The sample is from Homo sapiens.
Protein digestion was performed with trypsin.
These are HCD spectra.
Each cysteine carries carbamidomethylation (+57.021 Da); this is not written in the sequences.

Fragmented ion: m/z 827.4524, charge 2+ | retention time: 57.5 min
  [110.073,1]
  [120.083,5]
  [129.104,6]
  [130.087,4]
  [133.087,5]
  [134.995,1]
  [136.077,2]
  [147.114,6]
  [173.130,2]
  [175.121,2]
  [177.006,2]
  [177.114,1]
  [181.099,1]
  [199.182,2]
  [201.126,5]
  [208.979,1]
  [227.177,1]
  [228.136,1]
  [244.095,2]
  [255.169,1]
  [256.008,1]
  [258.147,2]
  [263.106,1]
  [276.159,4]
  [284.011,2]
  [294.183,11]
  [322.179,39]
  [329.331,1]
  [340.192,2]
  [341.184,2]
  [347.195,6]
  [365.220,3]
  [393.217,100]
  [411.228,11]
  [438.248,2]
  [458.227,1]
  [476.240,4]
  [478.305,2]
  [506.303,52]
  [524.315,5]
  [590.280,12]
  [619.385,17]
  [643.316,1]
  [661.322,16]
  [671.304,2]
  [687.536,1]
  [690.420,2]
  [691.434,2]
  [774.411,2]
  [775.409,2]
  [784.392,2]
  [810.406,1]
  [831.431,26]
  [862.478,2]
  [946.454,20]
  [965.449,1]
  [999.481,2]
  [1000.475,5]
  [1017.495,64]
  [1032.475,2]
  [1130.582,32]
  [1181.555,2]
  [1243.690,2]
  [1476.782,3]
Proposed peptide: (ac)-LAIALIADGLANEAEK
Probability correct: 90%
Chemical formula: C73H124N18O25; Monoisotopic mass: 1652.8985 Da; Mass error: -5.0 ppm; Intensity explained: 41%; Protein: Methyl-CpG-binding domain protein 3-like 1 (MBD3L1, Q8WWY6); Position in protein: 168-183; Organism: Homo sapiens; Precursor neutral mass: 1652.890 Da; Order not shown by the fragments: L1-L5
Assigned peaks:
m/z 1017.50: y10+
m/z 1130.58: y11+
m/z 831.43: y8+
m/z 946.45: y9+
m/z 661.32: y6+
m/z 590.28: y5+
m/z 129.10: y1-H2O+
m/z 147.11: y1+
m/z 347.20: y3+
m/z 1000.48: y10-NH3+
m/z 476.24: y4+
m/z 276.16: y2+
m/z 130.09: y1-NH3+
m/z 999.48: y10-H2O+
m/z 244.10: int(ADG)
m/z 258.15: y2-H2O+
m/z 774.41: y7+
m/z 458.23: y4-H2O+
m/z 643.32: y6-H2O+